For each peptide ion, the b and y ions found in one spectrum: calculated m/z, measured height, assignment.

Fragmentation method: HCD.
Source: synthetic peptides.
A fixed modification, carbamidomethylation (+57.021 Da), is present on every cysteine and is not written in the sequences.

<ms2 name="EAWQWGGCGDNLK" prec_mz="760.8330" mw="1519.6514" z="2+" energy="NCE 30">
<peak_mz>147.1128 201.0870 260.1969 374.2398 387.1663 489.2667 515.2249 546.2882 660.7932 701.3042 706.3188 763.3403 820.3618 1006.4411 1134.4996 1320.5790</peak_mz>
<abundance>90 40 40 110 120 20 70 100 40 50 90 200 1000 910 140 40</abundance>
<ann>"y1" "b2" "y2" "y3" "b3" "y4" "b4" "y5" "y11²⁺" "b5" "y6" "y7" "y8" "y9" "y10" "y11"</ann>
</ms2>

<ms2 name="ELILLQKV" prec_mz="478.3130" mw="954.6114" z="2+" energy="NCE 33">
<peak_mz>118.0863 243.1339 246.1812 300.7076 374.2398 469.3021 487.3239 582.3861 600.4079 713.4920 826.5760</peak_mz>
<abundance>80 750 1000 30 380 90 800 60 960 420 30</abundance>
<ann>"y1" "b2" "y2" "y5²⁺" "y3" "b4" "y4" "b5" "y5" "y6" "y7"</ann>
</ms2>

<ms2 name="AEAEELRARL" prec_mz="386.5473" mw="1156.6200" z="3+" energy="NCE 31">
<peak_mz>201.0870 258.1743 288.2030 314.7163 359.2401 379.2376 443.7589 479.2774 543.7988</peak_mz>
<abundance>263 121 10 192 61 121 141 1000 374</abundance>
<ann>"b2" "y4²⁺" "y2" "y5²⁺" "y3" "y6²⁺" "y7²⁺" "y8²⁺" "y9²⁺"</ann>
</ms2>

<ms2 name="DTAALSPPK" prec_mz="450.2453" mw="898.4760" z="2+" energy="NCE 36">
<peak_mz>147.1128 217.0819 244.1656 288.1190 341.2183 359.1561 428.2504 541.3344 612.3715 683.4086</peak_mz>
<abundance>50 120 300 70 1000 30 230 50 130 120</abundance>
<ann>"y1" "b2" "y2" "b3" "y3" "b4" "y4" "y5" "y6" "y7"</ann>
</ms2>

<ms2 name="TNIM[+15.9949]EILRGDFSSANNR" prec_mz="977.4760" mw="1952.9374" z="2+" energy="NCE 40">
<peak_mz>175.1190 216.0979 289.1619 329.1819 403.2048 474.2419 484.2150 561.2739 562.2656 618.8076 648.3060 675.3497 739.8710 795.3744 967.4228 1159.5776</peak_mz>
<abundance>420 1000 50 160 60 60 30 50 40 30 90 70 40 460 240 30</abundance>
<ann>"y1" "b2" "y2" "b3" "y3" "y4" "y9²⁺" "y5" "y10²⁺" "y11²⁺" "y6" "y12²⁺" "y13²⁺" "y7" "y9" "b10"</ann>
</ms2>

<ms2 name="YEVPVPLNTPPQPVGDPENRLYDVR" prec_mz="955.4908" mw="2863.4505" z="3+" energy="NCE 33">
<peak_mz>175.1190 274.1874 293.1132 392.1816 468.2565 489.2344 581.3042 588.3028 665.3617 765.3890 877.9446 926.4710 935.5057 976.9949 1034.0164 1090.5583 1139.0847 1161.6011 1188.6189 1237.1454 1238.6290</peak_mz>
<abundance>100 1000 580 90 20 110 190 20 20 50 60 280 30 50 70 20 220 280 10 90 30</abundance>
<ann>"y1" "y2" "b2" "b3" "y7²⁺" "b4" "y9²⁺" "b5" "y5" "y13²⁺" "y15²⁺" "y16²⁺" "y7" "y17²⁺" "y18²⁺" "y19²⁺" "y20²⁺" "y9" "y21²⁺" "y22²⁺" "b22²⁺"</ann>
</ms2>

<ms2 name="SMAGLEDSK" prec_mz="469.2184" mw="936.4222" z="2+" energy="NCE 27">
<peak_mz>147.1128 219.0798 234.1448 290.1169 347.1384 349.1718 360.1821 425.7024 478.2144 591.2985 648.3199 719.3570 850.3975</peak_mz>
<abundance>20 350 70 50 10 50 20 30 60 50 320 1000 10</abundance>
<ann>"y1" "b2" "y2" "b3" "b4" "y3" "y7²⁺" "y8²⁺" "y4" "y5" "y6" "y7" "y8"</ann>
</ms2>

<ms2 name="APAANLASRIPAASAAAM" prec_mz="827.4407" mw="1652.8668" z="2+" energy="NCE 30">
<peak_mz>150.0583 169.0972 221.0954 240.1343 292.1326 311.1714 363.1697 425.2143 426.7379 450.2017 483.2800 523.2766 531.8063 538.2984 567.3250 602.8435 609.3355 646.3595 681.8781 689.3287 696.3675 717.3966 752.9152 791.9221 802.4128 852.4686 958.5139 965.5527 1045.5459 1062.6055 1116.5830 1133.6426 1204.6797 1229.6671 1291.7117 1343.7100 1362.7488 1414.7471 1433.7859 1485.7842</peak_mz>
<abundance>423 711 536 1000 124 381 41 247 103 31 175 31 237 289 485 577 103 979 979 371 82 784 186 31 41 351 82 938 278 82 557 227 299 144 144 258 227 134 175 103</abundance>
<ann>"y1" "b2" "y2" "b3" "y3" "b4" "y4" "b5" "b9²⁺" "y5" "b10²⁺" "y11²⁺" "b11²⁺" "b6" "b12²⁺" "b13²⁺" "b7" "b14²⁺" "b15²⁺" "y8" "b8" "b16²⁺" "b17²⁺" "y17²⁺" "y9" "b9" "y10" "b10" "y11" "b11" "y12" "b12" "b13" "y13" "b14" "y14" "b15" "y15" "b16" "y16"</ann>
</ms2>